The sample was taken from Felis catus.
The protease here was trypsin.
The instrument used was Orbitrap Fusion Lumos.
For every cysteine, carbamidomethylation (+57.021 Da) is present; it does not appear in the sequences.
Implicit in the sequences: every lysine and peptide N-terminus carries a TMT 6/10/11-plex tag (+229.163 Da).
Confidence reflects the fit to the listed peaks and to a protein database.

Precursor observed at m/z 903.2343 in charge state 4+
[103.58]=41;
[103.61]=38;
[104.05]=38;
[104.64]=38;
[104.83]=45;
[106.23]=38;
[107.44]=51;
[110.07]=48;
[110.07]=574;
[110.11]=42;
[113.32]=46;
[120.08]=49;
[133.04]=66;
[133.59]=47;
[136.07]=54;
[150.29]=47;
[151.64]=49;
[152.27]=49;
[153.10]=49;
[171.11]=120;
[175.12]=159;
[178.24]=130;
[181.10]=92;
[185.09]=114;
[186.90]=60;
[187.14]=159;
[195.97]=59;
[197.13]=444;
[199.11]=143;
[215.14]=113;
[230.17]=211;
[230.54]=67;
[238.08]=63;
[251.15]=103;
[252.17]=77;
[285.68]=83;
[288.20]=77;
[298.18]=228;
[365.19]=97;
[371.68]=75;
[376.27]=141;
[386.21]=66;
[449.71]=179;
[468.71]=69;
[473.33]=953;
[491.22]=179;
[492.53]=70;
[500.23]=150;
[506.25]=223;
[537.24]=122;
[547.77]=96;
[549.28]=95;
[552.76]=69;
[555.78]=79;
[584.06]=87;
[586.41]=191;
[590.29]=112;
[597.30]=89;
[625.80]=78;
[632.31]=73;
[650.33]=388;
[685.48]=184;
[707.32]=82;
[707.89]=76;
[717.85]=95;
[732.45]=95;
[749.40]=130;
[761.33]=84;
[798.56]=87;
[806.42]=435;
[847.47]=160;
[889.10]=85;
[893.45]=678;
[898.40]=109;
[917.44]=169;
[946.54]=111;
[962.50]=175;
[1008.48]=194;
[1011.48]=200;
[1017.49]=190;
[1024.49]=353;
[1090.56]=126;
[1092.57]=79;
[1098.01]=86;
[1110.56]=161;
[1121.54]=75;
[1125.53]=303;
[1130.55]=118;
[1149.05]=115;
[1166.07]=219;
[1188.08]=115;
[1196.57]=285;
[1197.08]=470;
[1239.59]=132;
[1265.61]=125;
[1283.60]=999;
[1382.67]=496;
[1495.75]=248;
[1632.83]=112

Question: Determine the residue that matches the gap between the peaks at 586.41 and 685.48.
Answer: Gap: 99.07 | Match: valine (V) | Residue mass: 99.07

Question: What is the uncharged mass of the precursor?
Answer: 3608.908 Da, calculated as (m/z − 1.00728) × 4.

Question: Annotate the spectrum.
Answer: 376.27 -> y1+, 473.33 -> y2+, 586.41 -> y3+, 685.48 -> y4+, 798.56 -> y5+, 946.54 -> y15++, 732.45 -> b4+, 847.47 -> b5+, 962.50 -> b6+, 1090.56 -> b7+, 917.44 -> b13++, 1017.49 -> b15++, 889.10 -> b21+++, 1495.75 -> y24-NH3++, 1008.48 -> b15-H2O++, 1121.54 -> b17-NH3++, 298.18 -> ISP internal, 632.31 -> PQAPTH internal, 110.07 -> imm H, 120.08 -> imm F, 133.04 -> imm C(cam), 230.17 -> intact tag

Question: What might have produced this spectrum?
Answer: {"IIFEDDQCLAFHDISPQAPTHFLVIPK": 0.99}

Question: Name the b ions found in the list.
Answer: b4, b5, b6, b7, b13, b15 and b21.

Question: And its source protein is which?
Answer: HIT domain-containing protein (A0ABI7YU68), residues 19 to 45 (shared; other genes: 1).

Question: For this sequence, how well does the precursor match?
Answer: We calculate m/z 903.2350, so the error is -0.7 ppm.

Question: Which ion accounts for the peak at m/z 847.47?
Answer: m/z 847.47 is b5+: the first 5 residues (IIFED), charge 1+.